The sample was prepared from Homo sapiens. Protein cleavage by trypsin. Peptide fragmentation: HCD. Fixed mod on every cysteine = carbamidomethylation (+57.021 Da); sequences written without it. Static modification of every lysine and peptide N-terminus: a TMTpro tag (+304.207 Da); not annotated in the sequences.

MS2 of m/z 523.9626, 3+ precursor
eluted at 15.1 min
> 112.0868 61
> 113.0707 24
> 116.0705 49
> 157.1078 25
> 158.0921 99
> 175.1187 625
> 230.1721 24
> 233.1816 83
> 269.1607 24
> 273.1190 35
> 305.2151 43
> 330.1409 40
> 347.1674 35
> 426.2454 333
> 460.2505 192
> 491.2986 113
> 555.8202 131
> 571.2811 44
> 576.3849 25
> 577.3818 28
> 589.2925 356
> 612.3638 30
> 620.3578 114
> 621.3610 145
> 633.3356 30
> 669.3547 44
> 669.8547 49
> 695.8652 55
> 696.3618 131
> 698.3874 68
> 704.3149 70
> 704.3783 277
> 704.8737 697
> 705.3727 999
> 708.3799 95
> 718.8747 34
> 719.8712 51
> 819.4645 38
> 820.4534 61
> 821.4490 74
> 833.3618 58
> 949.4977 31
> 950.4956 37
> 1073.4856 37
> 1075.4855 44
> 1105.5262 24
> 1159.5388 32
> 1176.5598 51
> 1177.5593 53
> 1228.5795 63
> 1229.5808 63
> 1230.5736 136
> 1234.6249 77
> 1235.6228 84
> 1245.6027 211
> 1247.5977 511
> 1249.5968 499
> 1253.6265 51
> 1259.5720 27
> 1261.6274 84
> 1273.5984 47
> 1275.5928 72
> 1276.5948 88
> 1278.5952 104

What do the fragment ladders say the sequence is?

The precursor is at m/z 523.9626, its charge is 3+, and its neutral mass is 1568.866 Da.

y ions read from the C-terminal end; the starting point is water plus a proton (19.018):
y1 175.1187: +156.1009 = R
y3 347.1674: +172.0487 = tentatively D + G, order unknown
y4 460.2505: +113.0831 = L/I
y5 589.2925: +129.0420 = E
y6 704.3149: +115.0224 = D
y7 833.3618: +129.0469 = E
How far from the last y ion to MH+? 736.51 = K(+304.21) with the terminal +304.21

Reading, N- to C-terminus: KEDEL[172.0487 Da]R (unresolved stretches are given as masses). L = Leu or Ile.

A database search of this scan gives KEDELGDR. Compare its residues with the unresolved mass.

172.0487 = GD (calculated 172.048)
The peptide's calculated mass is 1568.866 Da.

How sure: firm
Assigned peaks: imm R-NH3 = 112.0868; y1-H2O = 157.1078; y1-NH3 = 158.0921; y1 = 175.1187; y2-NH3 = 273.1190; intact tag = 305.2151; y3-NH3 = 330.1409; y3 = 347.1674; y4 = 460.2505; b3^2 = 491.2986; b4^2 = 555.8202; y5-H2O = 571.2811; y5 = 589.2925; b5^2 = 612.3638; b7^2 = 698.3874; y6 = 704.3149; y7 = 833.3618